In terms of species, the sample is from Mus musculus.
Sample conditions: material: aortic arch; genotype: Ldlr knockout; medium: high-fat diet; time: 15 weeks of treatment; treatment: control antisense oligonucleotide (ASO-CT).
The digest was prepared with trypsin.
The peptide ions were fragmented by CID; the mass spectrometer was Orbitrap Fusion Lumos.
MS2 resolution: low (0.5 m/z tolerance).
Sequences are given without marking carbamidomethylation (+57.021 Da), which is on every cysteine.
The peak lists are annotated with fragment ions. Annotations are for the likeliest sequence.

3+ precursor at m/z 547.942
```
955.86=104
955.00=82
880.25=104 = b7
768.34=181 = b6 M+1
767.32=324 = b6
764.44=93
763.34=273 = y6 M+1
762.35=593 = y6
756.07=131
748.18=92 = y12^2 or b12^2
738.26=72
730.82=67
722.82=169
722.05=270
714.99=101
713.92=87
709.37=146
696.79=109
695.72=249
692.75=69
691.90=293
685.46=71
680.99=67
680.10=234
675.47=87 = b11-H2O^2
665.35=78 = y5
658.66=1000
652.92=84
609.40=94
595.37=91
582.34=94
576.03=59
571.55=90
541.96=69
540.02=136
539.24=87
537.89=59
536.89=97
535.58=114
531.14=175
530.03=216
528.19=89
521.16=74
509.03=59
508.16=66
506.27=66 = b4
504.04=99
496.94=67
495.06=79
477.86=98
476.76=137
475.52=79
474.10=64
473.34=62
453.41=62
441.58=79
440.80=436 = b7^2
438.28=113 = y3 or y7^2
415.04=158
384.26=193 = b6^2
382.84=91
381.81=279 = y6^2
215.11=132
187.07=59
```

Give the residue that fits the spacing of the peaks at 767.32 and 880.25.
With a residue mass of 113.08, leucine or isoleucine (L/I) matches the gap of 112.93.

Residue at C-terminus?
K, lysine.

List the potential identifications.
FM[Oxidation]NPFNLPNLYQK
Certainty: near certain

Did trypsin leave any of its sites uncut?
No, none.

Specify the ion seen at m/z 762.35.
The peak at m/z 762.35 belongs to y6, i.e. the last 6 residues (PNLYQK), charge 1+.